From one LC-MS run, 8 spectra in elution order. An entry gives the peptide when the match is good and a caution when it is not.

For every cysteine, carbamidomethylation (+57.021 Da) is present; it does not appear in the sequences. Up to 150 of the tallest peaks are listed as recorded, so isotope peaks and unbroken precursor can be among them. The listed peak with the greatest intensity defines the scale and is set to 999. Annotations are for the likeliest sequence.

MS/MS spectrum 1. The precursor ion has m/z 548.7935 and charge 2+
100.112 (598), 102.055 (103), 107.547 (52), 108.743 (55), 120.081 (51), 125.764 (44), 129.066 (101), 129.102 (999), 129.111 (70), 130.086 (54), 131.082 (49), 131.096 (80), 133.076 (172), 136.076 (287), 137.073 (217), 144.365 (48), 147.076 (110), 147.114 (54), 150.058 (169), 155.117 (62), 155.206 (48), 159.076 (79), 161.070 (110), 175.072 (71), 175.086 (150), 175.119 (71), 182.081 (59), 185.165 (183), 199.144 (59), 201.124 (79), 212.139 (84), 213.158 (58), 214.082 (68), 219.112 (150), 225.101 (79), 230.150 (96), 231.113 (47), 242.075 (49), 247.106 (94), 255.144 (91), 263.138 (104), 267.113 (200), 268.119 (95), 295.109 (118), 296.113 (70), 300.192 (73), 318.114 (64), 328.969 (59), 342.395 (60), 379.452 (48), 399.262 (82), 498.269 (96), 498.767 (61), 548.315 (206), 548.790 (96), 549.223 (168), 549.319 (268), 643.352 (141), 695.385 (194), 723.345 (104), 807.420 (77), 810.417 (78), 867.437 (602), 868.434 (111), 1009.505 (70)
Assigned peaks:
| m/z | ion |
|---|---|
| 120.081 | Imm-F |
| 136.076 | Imm-Y |
| 175.119 | y1+ |
| 212.139 | b2-H2O+ |
| 230.150 | b2+ |
| 255.144 | y2-NH3+ |
| 498.269 | y8++ |
| 498.767 | y8++ isotope |
| 548.790 | precursor++ |
| 695.385 | y5+ |
| 810.417 | y6+ |
| 867.437 | y7+ |
| 868.434 | y7+ isotope |
Peptide call: TKGDFYIPR (98%)
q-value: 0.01

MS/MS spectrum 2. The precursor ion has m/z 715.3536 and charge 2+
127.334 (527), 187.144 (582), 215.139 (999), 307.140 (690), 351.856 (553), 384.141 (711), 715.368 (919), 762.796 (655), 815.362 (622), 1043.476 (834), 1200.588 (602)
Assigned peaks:
| m/z | ion |
|---|---|
| 187.144 | a2+ |
| 215.139 | b2+ |
| 307.140 | y2+ |
| 815.362 | y6+ |
| 1043.476 | y8+ |
Peptide call: ITTAEVEEHICK (90%)
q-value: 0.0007; Protein: Small ribosomal subunit protein uS15 N-terminal domain-containing protein (LOC112284262, A9RKW1)

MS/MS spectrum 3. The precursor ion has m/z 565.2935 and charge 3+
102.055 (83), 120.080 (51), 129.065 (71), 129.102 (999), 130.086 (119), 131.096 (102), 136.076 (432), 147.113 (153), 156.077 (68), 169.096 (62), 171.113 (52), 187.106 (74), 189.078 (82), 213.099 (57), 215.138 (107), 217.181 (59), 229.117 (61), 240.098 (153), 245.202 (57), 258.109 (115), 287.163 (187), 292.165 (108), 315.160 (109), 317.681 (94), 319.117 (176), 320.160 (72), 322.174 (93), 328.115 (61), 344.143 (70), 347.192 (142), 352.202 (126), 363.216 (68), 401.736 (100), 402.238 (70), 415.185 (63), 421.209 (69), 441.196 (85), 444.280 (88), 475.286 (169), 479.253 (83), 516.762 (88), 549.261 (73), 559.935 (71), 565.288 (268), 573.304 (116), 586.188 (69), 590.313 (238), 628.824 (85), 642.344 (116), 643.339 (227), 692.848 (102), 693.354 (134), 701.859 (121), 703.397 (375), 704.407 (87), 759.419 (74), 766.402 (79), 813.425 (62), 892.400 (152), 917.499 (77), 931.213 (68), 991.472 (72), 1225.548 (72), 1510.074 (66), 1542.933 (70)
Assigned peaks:
| m/z | ion |
|---|---|
| 102.055 | Imm-E |
| 129.102 | y1-H2O+ |
| 130.086 | y1-NH3+ |
| 136.076 | Imm-Y |
| 147.113 | y1+ |
| 229.117 | internal ID |
| 240.098 | internal EQ-H2O |
| 258.109 | internal EQ |
| 292.165 | b2+ |
| 344.143 | internal IDD |
| 347.192 | y3+ |
| 352.202 | y6++ |
| 401.736 | y7++ |
| 402.238 | y7++ isotope |
| 421.209 | b3+ |
| 475.286 | y4+ |
| 516.762 | y9++ |
| 549.261 | b4+ |
| 565.288 | precursor+++ |
| 573.304 | y10++ |
| 590.313 | y5+ |
| 628.824 | y11-NH3++ |
| 692.848 | y12-H2O++ |
| 693.354 | y12-H2O++ isotope |
| 701.859 | y12++ |
| 703.397 | y6+ |
| 704.407 | y6+ isotope |
| 892.400 | b7+ |
| 917.499 | y8+ |
| 991.472 | b8+ |
Peptide call: YKEQIDDVLDKAEK (99%)
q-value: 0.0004; Protein: Calnexin (LOC112279926, A0A2K1KUN5)

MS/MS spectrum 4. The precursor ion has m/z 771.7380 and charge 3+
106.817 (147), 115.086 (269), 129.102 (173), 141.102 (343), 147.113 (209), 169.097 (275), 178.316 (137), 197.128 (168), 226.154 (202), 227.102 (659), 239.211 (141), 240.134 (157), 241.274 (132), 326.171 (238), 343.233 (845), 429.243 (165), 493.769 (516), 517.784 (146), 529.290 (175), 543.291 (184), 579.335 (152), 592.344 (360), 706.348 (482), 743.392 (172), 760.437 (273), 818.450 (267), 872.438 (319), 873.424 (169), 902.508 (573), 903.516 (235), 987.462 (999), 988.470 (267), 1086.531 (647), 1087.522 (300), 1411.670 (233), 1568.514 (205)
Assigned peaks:
| m/z | ion |
|---|---|
| 115.086 | a2+ |
| 129.102 | y1-H2O+ |
| 141.102 | internal AP-CO |
| 147.113 | y1+ |
| 169.097 | internal AP |
| 197.128 | internal PV |
| 226.154 | internal PK |
| 227.102 | internal PE |
| 240.134 | b3+ |
| 326.171 | internal PEV |
| 343.233 | y3+ |
| 592.344 | internal PAPKPT |
| 706.348 | y13++ |
| 743.392 | y7+ |
| 872.438 | y8+ |
| 902.508 | b10+ |
| 903.516 | b10+ isotope |
| 987.462 | y9+ |
| 988.470 | y9+ isotope |
| 1086.531 | y10+ |
Peptide call: AAPAPKPTPAPEVVDEEEAAPVK (90%)
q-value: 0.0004; Protein: EF1Bgamma class glutathione S-transferase (EF1Bgamma2, A9RWY6)

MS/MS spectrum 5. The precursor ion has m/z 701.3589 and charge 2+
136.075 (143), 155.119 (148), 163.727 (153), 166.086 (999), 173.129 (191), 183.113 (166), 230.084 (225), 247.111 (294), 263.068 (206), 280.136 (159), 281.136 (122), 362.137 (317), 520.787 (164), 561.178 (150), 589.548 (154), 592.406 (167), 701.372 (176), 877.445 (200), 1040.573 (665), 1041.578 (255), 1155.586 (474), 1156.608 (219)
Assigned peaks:
| m/z | ion |
|---|---|
| 183.113 | b2-CH4SO+ |
| 247.111 | b2+ |
| 362.137 | b3+ |
| 520.787 | y9++ |
| 1040.573 | y9+ |
| 1041.578 | y9+ isotope |
Peptide call: VM(ox)DPENLNLNVK (60%)

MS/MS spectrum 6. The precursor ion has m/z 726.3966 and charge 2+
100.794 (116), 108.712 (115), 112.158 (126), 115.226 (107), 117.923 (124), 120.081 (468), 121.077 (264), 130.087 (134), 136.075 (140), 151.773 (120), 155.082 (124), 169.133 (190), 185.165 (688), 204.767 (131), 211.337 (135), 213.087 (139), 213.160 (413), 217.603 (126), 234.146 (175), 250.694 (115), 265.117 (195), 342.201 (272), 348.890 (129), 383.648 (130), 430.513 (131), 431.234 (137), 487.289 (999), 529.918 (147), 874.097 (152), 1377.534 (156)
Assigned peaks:
| m/z | ion |
|---|---|
| 120.081 | Imm-F |
| 130.087 | y1-NH3+ |
| 136.075 | Imm-Y |
| 155.082 | internal PG |
| 185.165 | a2+ |
| 213.160 | b2+ |
| 234.146 | y2+ |
| 342.201 | b3+ |
| 487.289 | y5+ |
Peptide call: LVEYFEAIPGVSK (90%)
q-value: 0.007; Protein: ABC transporter domain-containing protein (LOC112293872, A0A2K1J8K2)

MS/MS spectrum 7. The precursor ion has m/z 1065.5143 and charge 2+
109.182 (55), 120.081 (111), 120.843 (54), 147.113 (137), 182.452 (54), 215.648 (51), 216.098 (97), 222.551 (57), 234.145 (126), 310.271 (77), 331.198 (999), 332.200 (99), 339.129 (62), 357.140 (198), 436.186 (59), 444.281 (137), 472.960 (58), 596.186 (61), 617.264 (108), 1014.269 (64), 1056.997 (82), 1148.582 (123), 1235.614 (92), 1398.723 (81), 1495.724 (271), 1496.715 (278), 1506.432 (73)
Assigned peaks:
| m/z | ion |
|---|---|
| 120.081 | Imm-F |
| 147.113 | y1+ |
| 216.098 | b2+ |
| 234.145 | y2+ |
| 331.198 | y3+ |
| 332.200 | y3+ isotope |
| 357.140 | b4-NH3+ |
| 444.281 | y4+ |
| 617.264 | b6-H2O+ |
| 1056.997 | precursor-NH3++ |
| 1148.582 | y11+ |
| 1235.614 | y12+ |
| 1495.724 | y14+ |
| 1496.715 | y14+ isotope |
Peptide call: QSTGFNPYSGNGFSLEIPSK (90%)
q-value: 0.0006; Protein: WRKY domain-containing protein (LOC112278723, A0A7I4D0Y6)

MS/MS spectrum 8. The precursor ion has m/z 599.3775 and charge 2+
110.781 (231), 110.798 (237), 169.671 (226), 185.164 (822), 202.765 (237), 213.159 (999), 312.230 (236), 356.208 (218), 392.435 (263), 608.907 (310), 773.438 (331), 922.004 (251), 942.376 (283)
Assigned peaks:
| m/z | ion |
|---|---|
| 185.164 | a2+ |
| 213.159 | b2+ |
| 312.230 | b3+ |
| 773.438 | y7+ |
Peptide call: VLVLVDDLAIK (90%)
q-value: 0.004; Protein: Dolichyl-diphosphooligosaccharide--protein glycosyltransferase 48 kDa subunit (LOC112276933, A9SFI1)

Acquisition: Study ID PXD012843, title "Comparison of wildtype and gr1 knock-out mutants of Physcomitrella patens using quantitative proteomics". The sample was obtained from Physcomitrium patens. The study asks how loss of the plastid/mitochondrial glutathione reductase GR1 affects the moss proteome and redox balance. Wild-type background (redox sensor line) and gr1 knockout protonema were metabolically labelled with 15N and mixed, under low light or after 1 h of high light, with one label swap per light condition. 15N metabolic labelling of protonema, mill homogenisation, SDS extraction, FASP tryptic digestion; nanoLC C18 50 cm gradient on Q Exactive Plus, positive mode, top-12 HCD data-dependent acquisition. enzyme=trypsin. The data were collected using HCD fragmentation.